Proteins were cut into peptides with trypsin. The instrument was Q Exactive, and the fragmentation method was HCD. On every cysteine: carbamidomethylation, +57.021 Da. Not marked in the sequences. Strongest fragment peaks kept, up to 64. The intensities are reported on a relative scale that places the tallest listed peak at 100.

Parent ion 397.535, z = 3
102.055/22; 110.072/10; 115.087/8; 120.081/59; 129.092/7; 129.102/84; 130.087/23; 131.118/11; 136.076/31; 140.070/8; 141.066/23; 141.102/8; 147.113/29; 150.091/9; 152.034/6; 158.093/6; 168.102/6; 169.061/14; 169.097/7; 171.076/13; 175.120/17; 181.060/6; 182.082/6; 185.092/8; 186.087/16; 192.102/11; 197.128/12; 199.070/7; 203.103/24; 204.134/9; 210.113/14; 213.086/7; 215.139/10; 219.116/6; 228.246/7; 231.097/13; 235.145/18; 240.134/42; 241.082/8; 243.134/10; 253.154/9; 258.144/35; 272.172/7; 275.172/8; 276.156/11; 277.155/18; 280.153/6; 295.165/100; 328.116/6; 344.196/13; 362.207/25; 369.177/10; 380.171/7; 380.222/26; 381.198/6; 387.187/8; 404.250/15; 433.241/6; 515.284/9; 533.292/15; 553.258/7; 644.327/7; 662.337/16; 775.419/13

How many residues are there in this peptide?
A total of 10 residues.

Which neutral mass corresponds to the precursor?
1189.583 Da, obtained as 3 × (m/z − 1.00728).

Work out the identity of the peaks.
147.113 y1, 276.156 y2, 404.250 y3, 533.292 y4, 662.337 y5, 775.419 y6, 186.087 b2, 129.102 y1-H2O, 130.087 y1-NH3, 258.144 y2-H2O, 515.284 y4-H2O, 644.327 y5-H2O, 169.061 b2-NH3, 158.093 a2, 369.177 EEK-H2O internal, 387.187 EEK internal, 102.055 immonium E

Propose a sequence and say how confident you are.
{"ANTELEEKEK": "near certain, 99%"}

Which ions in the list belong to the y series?
y1, y2, y3, y4, y5 and y6.

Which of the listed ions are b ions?
b2.